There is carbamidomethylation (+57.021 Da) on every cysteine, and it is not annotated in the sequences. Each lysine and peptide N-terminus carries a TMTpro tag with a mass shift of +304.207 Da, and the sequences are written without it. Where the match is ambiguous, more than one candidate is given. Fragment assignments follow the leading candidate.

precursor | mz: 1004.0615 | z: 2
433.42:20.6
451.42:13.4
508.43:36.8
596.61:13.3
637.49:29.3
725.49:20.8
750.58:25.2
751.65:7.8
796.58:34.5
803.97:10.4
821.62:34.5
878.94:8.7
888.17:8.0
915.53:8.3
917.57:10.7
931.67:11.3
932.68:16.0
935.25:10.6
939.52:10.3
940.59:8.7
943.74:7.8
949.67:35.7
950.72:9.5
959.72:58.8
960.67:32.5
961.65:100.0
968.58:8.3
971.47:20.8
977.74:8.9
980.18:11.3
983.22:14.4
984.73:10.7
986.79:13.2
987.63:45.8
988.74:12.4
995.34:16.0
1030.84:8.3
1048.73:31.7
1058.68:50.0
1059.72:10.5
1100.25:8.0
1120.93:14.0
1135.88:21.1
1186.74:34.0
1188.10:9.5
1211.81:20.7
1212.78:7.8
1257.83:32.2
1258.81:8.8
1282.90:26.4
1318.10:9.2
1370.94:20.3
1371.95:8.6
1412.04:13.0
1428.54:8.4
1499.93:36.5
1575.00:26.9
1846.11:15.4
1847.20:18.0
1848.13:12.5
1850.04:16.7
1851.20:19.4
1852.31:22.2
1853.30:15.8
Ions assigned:
  451.42 y1 +K
  508.43 y2 +G
  637.49 y3 +E
  750.58 y4 +L
  821.62 y5 +A
  949.67 y6 +Q
  1048.73 y7 +V
  1211.81 y8 +Y
  1282.90 y9 +A
  1412.04 y10 +E
  1575.00 y11 +Y
  433.42 b1 +Q
  725.49 b3 +YE
  796.58 b4 +A
  959.72 b5 +Y
  1058.68 b6 +V
  1186.74 b7 +Q
  1257.83 b8 +A
  1370.94 b9 +L
  1499.93 b10 +E
  932.68 y6-17
  931.67 y6-18 or a5
  995.34 prec-18^2+
  751.65 y4 isotope
  950.72 y6 isotope
  960.67 b5 isotope
  1059.72 b6 isotope
  1212.78 y8 isotope
  1258.81 b8 isotope
  1371.95 b9 isotope
Likeliest peptide: QYEAYVQALEGK
Reliability: confident
Other candidates: nothing close
Modified residues: only the fixed ones
Monoisotopic mass: 2006.0970 Da
Mass error: +5.7 ppm
Bond coverage: 11 of 11
Protein match: Pre-mRNA-splicing regulator WTAP (WTAP, Q15007)
Order not fixed by the main ion series: none

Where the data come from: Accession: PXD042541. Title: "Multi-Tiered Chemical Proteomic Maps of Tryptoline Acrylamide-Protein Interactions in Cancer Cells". The material is from Homo sapiens. Recorded for this sample: strain: Ramos; material: cells. Protein digestion was performed with trypsin. Precursors were fragmented using CID. Expect fragment mass errors of up to 0.5 m/z.